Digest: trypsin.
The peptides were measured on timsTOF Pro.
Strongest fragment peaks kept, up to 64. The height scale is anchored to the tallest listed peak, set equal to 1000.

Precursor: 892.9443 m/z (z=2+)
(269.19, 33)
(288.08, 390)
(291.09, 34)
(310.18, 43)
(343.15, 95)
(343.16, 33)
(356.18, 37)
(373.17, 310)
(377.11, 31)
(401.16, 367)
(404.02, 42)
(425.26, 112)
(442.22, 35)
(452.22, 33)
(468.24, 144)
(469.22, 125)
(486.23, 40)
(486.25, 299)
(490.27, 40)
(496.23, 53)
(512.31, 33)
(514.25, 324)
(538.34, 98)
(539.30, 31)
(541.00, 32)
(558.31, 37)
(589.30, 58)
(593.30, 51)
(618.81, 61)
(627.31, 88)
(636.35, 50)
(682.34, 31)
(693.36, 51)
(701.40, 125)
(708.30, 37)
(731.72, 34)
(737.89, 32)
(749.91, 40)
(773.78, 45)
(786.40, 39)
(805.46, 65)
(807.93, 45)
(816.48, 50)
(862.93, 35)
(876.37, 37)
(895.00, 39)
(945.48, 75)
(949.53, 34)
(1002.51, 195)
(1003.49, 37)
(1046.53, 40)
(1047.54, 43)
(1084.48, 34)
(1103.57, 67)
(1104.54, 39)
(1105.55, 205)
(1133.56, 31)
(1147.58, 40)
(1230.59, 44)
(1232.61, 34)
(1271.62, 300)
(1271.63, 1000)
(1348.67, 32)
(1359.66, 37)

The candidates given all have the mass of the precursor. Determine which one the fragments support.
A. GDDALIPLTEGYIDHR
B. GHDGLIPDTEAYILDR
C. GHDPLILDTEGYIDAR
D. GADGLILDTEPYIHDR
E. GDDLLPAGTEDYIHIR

Pick E, GDDLLPAGTEDYIHIR.

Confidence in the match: 99%
Peak assignments: 1271.63: y11, 288.08: b3, 401.16: b4, 514.25: b5, 373.17: a4, 486.25: a5, 701.40: y5, 425.26: y3, 538.34: y4, 627.31: y11-H2O(2+), 945.48: y7, 1103.57: y9, 496.23: b5-H2O, 593.30: b6-H2O, 1047.54: y8 isotope, 1046.53: y8, 1084.48: b11, 682.34: b7